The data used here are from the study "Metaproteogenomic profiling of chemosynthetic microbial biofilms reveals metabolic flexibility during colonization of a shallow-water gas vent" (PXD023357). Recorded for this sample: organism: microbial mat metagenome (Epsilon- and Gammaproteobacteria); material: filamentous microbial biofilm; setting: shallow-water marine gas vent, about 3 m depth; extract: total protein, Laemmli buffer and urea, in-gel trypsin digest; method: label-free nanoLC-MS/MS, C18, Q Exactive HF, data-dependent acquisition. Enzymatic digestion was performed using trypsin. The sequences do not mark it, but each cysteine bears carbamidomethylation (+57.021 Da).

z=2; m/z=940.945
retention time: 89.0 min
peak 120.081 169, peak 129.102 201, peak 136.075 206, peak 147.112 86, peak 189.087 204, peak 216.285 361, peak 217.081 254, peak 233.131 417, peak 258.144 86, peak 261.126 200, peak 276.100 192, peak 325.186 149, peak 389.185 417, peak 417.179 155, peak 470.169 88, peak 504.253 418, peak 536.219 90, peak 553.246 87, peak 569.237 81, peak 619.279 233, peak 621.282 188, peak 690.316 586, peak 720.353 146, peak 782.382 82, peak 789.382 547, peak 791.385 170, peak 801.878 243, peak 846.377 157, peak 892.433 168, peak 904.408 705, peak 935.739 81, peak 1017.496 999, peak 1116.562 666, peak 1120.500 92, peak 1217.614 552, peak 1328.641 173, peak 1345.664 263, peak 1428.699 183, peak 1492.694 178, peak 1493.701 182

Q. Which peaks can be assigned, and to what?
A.
504.253	y5
619.279	y6 +D
690.316	y7 +A
789.382	y8 +V
904.408	y9 +D
1017.496	y10 +L
1116.562	y11 +V
1217.614	y12 +T
1345.664	y13 +Q
1492.694	y14 +M[Oxidation]
261.126	b2 +M[Oxidation]I
389.185	b3 +Q
536.219	b4 +M[Oxidation]
1328.641	y13-NH3
1428.699	y14-CH4SO
801.878	y15-H2O++
325.186	b3-CH4SO
846.377	b7-H2O
233.131	a2
276.100	int(QM[Oxidation])
1493.701	y14 M+1

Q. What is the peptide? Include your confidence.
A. M[Oxidation]IQM[Oxidation]QTVLDVADNSGAR (99%)

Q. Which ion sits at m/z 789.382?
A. The ion y8 gives the peak at m/z 789.382; it corresponds to the last 8 residues (VADNSGAR), charge 1+.

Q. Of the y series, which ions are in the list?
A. y5, y6, y7, y8, y9, y10, y11, y12, y13 and y14.

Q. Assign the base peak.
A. mz=1017.496; ion=y10; description=the last 10 residues (LDVADNSGAR), charge 1+

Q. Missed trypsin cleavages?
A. There are none.